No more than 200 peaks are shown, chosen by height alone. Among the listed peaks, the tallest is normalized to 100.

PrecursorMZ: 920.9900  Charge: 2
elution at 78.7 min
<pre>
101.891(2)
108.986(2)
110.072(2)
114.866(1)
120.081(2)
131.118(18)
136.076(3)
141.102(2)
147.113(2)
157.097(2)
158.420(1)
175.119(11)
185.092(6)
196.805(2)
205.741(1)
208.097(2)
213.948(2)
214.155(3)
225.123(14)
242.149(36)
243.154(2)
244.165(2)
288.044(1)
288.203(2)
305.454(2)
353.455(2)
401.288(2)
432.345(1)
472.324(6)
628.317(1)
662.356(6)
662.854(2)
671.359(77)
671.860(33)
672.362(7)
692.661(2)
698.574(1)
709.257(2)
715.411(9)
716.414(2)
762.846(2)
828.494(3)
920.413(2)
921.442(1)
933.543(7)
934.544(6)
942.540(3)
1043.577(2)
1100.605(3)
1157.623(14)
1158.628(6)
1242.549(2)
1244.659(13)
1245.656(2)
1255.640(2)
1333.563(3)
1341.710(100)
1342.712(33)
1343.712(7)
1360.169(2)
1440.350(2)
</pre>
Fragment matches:
m/z 1341.710: y13
m/z 671.359: y13++
m/z 1342.712: y13 iso1
m/z 671.860: y13++ iso1
m/z 1157.623: y11
m/z 1244.659: y12
m/z 175.119: y1
m/z 715.411: y6
m/z 672.362: y13++ iso2
m/z 1343.712: y13 iso2
m/z 185.092: int PS
m/z 662.356: y13-H2O++
m/z 1158.628: y11 iso1
m/z 472.324: y4
m/z 1100.605: y10
m/z 942.540: y8
m/z 828.494: y7
m/z 288.203: y2
m/z 1043.577: y9
m/z 1245.656: y12 iso1
m/z 716.414: y6 iso1
m/z 662.854: y13-H2O++ iso1
m/z 157.097: int PS-CO
m/z 401.288: y3
Candidate: EKIQ(deam)PSGGTNINEALLR
Chance of being right: 0.95
Modifications: deamidation on Q4; Formula: C78H133N23O28; Theoretical neutral mass: 1839.9690 Da; Error: -2.0 ppm; Matched intensity: 72%; Cleavages seen: 12 of 16; Precursor neutral mass: 1839.965 Da; Order taken from the database: E1-Q4, N12-E13

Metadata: The origin of the sample is Homo sapiens. Fragmentation by HCD.